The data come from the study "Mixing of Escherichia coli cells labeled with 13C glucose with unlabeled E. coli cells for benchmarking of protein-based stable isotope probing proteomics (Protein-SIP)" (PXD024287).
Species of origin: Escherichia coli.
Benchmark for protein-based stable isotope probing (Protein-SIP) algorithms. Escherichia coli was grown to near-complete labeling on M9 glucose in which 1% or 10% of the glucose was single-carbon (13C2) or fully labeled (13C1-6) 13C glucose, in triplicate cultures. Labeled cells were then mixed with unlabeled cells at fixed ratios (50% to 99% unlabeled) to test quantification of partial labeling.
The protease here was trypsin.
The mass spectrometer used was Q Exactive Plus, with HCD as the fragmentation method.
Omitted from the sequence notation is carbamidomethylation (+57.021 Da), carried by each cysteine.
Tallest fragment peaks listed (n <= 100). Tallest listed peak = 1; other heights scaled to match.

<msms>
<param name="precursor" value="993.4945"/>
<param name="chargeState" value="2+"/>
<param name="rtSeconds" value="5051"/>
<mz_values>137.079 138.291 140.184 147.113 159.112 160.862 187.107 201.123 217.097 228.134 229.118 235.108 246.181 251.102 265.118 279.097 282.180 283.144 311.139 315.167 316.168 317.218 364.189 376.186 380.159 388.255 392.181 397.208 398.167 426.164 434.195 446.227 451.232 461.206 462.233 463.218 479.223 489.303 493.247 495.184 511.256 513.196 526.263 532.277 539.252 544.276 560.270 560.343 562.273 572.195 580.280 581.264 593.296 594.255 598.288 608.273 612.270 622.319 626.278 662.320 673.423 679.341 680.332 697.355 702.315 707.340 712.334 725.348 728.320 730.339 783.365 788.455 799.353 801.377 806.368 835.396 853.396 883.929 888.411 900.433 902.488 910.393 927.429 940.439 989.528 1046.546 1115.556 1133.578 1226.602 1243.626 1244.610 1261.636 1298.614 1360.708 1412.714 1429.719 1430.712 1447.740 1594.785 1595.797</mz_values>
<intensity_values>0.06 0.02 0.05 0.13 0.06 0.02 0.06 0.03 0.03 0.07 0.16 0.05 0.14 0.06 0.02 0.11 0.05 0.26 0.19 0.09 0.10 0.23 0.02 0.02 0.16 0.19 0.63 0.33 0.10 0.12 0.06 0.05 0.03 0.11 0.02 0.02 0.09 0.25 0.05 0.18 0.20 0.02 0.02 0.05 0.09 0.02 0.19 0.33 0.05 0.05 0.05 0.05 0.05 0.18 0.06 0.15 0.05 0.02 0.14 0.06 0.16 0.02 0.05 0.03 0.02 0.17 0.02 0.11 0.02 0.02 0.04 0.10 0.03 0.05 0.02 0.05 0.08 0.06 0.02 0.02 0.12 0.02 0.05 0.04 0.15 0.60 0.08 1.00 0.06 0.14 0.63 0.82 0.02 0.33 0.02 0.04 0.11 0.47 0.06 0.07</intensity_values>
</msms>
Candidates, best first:
1. LDYFSVQSGSNDIATAAVK: 0.99
Modified residues: none | Molecular formula: C87H136N22O31 | Theoretical neutral mass: 1984.9742 Da | Precursor mass error: +0.1 ppm | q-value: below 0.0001 | Precursor neutral mass: 1984.974 Da | Order not shown by the fragments: L1-D2
Explained peaks: y1 147.113, internal SV-CO 159.112, internal SV 187.107, a2 201.123, internal FS-H2O 217.097, internal VQ 228.134, b2 229.118, internal FS 235.108, y2 246.181, internal DY-CO 251.102, internal DY 279.097, internal YF-CO 283.144, internal YF 311.139, internal SVQ 315.167, y3 317.218, a3 364.189, internal YFS-H2O 380.159, y4 388.255, b3 392.181, internal YFS 398.167, internal DYF 426.164, internal FSVQ 462.233, y5 489.303, a4 511.256, internal DYFS 513.196, b4 539.252, y6 560.343, a5 598.288, b5-H2O 608.273, y13-H2O^2 622.319, b5 626.278, y7 673.423, a6 697.355, b6-H2O 707.340, b6 725.348, y8 788.455, b7-H2O 835.396, y9 902.488, b8 940.439, y10 989.528, y11 1046.546, y12-H2O 1115.556, y12 1133.578, y13-H2O 1243.626, y13-NH3 1244.610, y13 1261.636, y14 1360.708, y15-H2O 1429.719, y15-NH3 1430.712, y15 1447.740